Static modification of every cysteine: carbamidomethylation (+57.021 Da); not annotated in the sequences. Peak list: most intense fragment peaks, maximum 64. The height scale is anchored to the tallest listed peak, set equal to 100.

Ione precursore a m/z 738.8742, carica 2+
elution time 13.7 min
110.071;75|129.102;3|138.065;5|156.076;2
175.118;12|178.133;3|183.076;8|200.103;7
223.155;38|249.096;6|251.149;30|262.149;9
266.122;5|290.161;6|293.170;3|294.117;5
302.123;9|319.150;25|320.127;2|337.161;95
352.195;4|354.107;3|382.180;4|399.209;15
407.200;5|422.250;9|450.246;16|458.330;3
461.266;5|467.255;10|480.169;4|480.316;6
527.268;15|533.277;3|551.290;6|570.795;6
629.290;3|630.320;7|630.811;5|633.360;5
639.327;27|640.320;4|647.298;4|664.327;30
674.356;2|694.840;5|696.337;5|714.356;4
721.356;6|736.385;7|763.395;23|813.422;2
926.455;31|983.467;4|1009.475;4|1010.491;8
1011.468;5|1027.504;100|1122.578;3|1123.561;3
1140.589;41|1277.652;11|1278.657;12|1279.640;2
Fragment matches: immonium H at 110.071 | y1 at 175.118 | b2-NH3 at 183.076 | b2 at 200.103 | internal HI-CO at 223.155 | internal HI at 251.149 | y2 at 262.149 | internal QH at 266.122 | b3-H2O at 319.150 | b3 at 337.161 | internal HIT at 352.195 | y3-NH3 at 382.180 | y3 at 399.209 | a4 at 422.250 | b4 at 450.246 | y4 at 527.268 | b5-H2O at 533.277 | b5 at 551.290 | y9++ at 570.795 | y10-H2O++ at 630.320 | y10-NH3++ at 630.811 | y10++ at 639.327 | y5-NH3 at 647.298 | y5 at 664.327 | y11-NH3++ at 694.840 | b6 at 714.356 | y6 at 763.395 | b7 at 813.422 | y7 at 926.455 | y8 at 1027.504 | y9-H2O at 1122.578 | y9-NH3 at 1123.561 | y9 at 1140.589 | y10 at 1277.652 | y10 isotope at 1278.657
Suggested sequence: AQHITYVHQHSR
How sure: 0.99
PTMs: none; Elemental formula: C64H97N23O18; Calculated mass: 1475.7382 Da; Precursor mass error: -2.9 ppm; Matched intensity: 83%; Taxon: Homo sapiens; Residues the ladder does not order: A1-Q2

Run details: This one is from Homo sapiens. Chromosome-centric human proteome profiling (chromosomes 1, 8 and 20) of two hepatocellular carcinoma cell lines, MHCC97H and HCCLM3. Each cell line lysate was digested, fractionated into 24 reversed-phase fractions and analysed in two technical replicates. Which fragmentation method? HCD.